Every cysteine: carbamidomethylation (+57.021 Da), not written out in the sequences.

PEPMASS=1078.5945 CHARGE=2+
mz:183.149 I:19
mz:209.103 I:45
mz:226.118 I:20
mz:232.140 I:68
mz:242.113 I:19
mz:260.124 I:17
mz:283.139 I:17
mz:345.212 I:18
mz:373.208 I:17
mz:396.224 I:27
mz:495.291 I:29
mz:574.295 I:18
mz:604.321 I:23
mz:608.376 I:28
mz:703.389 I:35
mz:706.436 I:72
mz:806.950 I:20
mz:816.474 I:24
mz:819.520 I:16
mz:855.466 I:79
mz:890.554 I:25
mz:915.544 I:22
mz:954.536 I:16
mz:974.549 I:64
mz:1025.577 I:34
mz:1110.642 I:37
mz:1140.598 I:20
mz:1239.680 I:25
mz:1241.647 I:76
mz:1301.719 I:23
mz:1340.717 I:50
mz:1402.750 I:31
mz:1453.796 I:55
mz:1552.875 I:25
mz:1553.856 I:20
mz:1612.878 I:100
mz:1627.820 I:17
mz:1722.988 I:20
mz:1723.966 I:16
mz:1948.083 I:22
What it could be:
1. AHPQGLVLVTDAVPALGLGN[+0.9840]GR (prob. 0.98)
Calculated monoisotopic mass: 2155.1750 Da
Precursor error: -0.2 ppm
Cleavages seen: 12 of 21
Neutral mass: 2155.174 Da
Residues whose order the peaks leave open: A1-H2, P3-Q4, G5-L6, P14-L16, G17-N20, G21-R22
What each peak is:
m/z 232.14: y2+
m/z 574.30: y6+
m/z 855.47: y9+
m/z 954.54: y10+
m/z 1025.58: y11+
m/z 1140.60: y12+
m/z 1241.65: y13+
m/z 1340.72: y14+
m/z 1453.80: y15+
m/z 1552.88: y16+
m/z 1722.99: y18+
m/z 1948.08: y20+
m/z 974.55: y20++
m/z 209.10: b2+
m/z 604.32: b6+
m/z 703.39: b7+
m/z 816.47: b8+
m/z 915.54: b9+
m/z 1301.72: b13+
m/z 226.12: internal PQ
m/z 283.14: internal PQG
m/z 396.22: internal PQGL
m/z 495.29: internal PQGLV
m/z 608.38: internal PQGLVL

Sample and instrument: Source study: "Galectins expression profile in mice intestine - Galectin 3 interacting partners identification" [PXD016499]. The sample derives from Mus musculus. Recorded for this sample: strain: C57BL/6; material: jejunum enterocytes. Peptides were produced with trypsin as the protease. Frag. method: HCD.